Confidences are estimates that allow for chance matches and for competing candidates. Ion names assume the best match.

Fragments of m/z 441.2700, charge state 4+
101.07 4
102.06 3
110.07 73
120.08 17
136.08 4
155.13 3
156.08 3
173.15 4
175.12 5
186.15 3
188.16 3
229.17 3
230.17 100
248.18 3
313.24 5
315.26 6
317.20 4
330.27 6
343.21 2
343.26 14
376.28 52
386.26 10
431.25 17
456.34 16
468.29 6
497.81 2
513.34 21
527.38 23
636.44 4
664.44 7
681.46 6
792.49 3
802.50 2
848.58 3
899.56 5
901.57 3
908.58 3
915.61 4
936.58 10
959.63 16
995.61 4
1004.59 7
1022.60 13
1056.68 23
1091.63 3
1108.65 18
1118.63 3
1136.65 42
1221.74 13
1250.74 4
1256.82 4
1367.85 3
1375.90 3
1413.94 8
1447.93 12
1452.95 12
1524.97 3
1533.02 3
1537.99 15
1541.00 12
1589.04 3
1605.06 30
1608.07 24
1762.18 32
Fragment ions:
m/z 110.07: H immonium
m/z 120.08: F immonium
m/z 230.17: whole tag
m/z 317.20: b1
m/z 376.28: y1
m/z 431.25: b2
m/z 468.29: b4^2
m/z 513.34: y2
m/z 1004.59: b5-H2O
m/z 1022.60: b5
m/z 1108.65: a6
m/z 1118.63: b6-H2O
m/z 1136.65: b6
Likeliest peptide: (+229.16)-SNFK(+229.16)SNLHK(+229.16)
Posterior probability: 0.99
Mods: a TMT 6/10/11-plex tag on the N-terminus, a TMT 6/10/11-plex tag on K4 and a TMT 6/10/11-plex tag on K9 | Chemical formula: C71[13C]12H135N18[15N]3O20 | Monoisotopic mass: 1761.0506 Da | Cleavages seen: 7 of 8 | Neutral mass: 1761.051 Da

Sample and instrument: organism=Homo sapiens. Digestion: trypsin. MS instrument: Q Exactive HF-X. Processing: isotope clusters collapsed and converted to charge 1; other peaks left as measured.